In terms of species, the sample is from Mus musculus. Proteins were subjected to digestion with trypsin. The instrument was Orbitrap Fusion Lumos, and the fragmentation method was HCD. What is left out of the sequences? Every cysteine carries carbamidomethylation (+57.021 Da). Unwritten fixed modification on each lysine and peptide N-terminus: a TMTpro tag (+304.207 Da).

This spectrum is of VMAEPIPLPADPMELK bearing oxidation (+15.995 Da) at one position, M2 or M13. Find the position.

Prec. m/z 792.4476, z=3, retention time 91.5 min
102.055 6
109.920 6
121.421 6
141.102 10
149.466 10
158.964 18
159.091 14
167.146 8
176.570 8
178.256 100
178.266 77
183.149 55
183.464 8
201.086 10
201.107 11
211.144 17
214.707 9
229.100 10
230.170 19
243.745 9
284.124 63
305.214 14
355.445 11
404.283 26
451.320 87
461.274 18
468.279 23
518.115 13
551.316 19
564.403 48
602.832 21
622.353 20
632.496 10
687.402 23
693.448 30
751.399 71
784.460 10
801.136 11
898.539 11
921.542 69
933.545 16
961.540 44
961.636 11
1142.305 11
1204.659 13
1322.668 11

For b_4 at 751.399, y_5 at 921.542 and b_6 at 961.540, M2 gives a match and placement on M13 gives none. The modification is assigned to M2: VM(+15.99)AEPIPLPADPMELK.

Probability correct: 0.99
Matched peaks: y_1 (451.320) | y_2 (564.403) | y_3 (693.448) | y_5 (921.542) | y_5++ (461.274) | y_8 (1204.659) | y_8++ (602.832) | b_1 (404.283) | b_2 (551.316) | b_3 (622.353) | b_4 (751.399) | b_6 (961.540) | b_4-CH4SO (687.402) | a_6 (933.545) | int PI-CO (183.149) | int AE (201.086) | int PM-CO (201.107) | int PI (211.144) | int PM (229.100) | int PAD (284.124) | Imm-E (102.055) | cleaved tag (305.214)